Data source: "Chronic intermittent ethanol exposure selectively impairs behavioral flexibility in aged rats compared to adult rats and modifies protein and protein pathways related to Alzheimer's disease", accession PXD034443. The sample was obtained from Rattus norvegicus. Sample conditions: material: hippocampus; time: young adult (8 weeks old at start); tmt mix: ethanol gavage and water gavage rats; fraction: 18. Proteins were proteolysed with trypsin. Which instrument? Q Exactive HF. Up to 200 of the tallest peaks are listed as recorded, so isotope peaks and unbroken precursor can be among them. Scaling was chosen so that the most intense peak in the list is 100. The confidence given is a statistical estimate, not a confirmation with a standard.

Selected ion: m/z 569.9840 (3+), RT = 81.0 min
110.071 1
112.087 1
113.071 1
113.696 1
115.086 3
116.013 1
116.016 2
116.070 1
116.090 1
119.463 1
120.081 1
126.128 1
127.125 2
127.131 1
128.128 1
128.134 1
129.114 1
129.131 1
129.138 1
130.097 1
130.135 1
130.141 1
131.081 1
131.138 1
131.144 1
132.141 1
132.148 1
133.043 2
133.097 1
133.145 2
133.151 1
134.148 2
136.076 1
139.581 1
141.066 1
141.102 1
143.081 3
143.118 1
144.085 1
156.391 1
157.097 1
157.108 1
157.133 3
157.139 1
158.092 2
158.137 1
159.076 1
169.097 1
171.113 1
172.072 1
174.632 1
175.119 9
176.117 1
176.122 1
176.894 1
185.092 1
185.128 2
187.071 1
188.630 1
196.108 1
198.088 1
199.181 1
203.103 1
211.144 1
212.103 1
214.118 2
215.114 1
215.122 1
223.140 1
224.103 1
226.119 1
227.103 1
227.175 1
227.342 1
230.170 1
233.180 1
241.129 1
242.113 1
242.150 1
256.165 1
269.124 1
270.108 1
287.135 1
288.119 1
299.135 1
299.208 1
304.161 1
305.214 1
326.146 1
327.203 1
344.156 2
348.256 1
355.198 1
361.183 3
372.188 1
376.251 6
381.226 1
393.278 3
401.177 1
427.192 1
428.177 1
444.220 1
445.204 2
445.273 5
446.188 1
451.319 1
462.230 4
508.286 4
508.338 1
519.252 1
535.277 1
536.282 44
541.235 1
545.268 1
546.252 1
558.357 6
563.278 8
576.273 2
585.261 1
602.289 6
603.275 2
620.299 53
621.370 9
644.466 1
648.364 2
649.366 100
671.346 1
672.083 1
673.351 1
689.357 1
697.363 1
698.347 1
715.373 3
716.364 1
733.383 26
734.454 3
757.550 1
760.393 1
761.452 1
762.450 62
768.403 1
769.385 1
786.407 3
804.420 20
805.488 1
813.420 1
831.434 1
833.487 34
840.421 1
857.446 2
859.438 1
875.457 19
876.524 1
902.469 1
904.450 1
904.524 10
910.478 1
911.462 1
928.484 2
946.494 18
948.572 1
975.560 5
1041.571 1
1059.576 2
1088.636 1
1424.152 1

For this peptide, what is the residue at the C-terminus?
Arginine, R.

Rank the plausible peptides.
[TMTpro]-AC[Carbamidomethyl]LLAAALGTTGER, 0.99

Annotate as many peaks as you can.
ion	m/z
b3	649.37
b4	762.45
y6	620.30
b2	536.28
b5	833.49
y7	733.38
y8	804.42
y9	875.46
y10	946.49
b6	904.52
a3	621.37
y1	175.12
y5	563.28
b1	376.25
y6-H2O	602.29
b7	975.56
y4	462.23
a2	508.29
y3	361.18
internal LA-CO	157.13
internal AA	143.08
y7-H2O	715.37
a4	734.45
internal AA-CO	115.09
y8-H2O	786.41
y3-NH3	344.16
y1-NH3	158.09
internal LA	185.13
y4-NH3	445.20
C(cam) immonium	133.04
y9-H2O	857.45
y10-H2O	928.48
internal AAA	214.12
y6-NH3	603.28
y11	1059.58
tag reporter	127.13
tag reporter	133.15
tag reporter	134.15
tag reporter	128.13
internal GT	159.08
tag reporter	126.13
y7-NH3	716.36
tag reporter	127.13
tag reporter	129.13
tag reporter	130.14
tag reporter	131.14
tag reporter	129.14
tag reporter	131.14
tag reporter	132.15
tag reporter	133.15
y2-NH3	287.14
tag reporter	132.14
tag reporter	130.14
internal GE	187.07
tag reporter	128.13
internal LAA	256.17
y5-H2O	545.27
cleaved tag	305.21
internal TT-H2O	185.09
internal TGE	288.12
R-NH3 immonium	112.09
a1	348.26
y1 13C	176.12
a5	805.49
y2	304.16
y4-H2O	444.22
internal LG	171.11
internal TGE-H2O	270.11
y1-H2O	157.11
y5-NH3	546.25
internal GT-CO	131.08
internal GT-H2O	141.07
y11-H2O	1041.57
internal LL-CO	199.18
internal LAAA	327.20
internal ALG	242.15
internal AAA 13C	215.12
internal AA 13C	144.09
internal LA-CO 13C	158.14
internal TT	203.10
R immonium	129.11
a6	876.52
internal LL	227.18
internal LG-CO	143.12
b8	1088.64

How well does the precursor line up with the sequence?
We calculate m/z 569.9843, so the error is -0.5 ppm.

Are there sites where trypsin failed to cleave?
Missed cleavages: none.

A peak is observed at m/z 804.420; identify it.
The peak at m/z 804.420 is y8: the last 8 residues (ALGTTGER), charge 1+.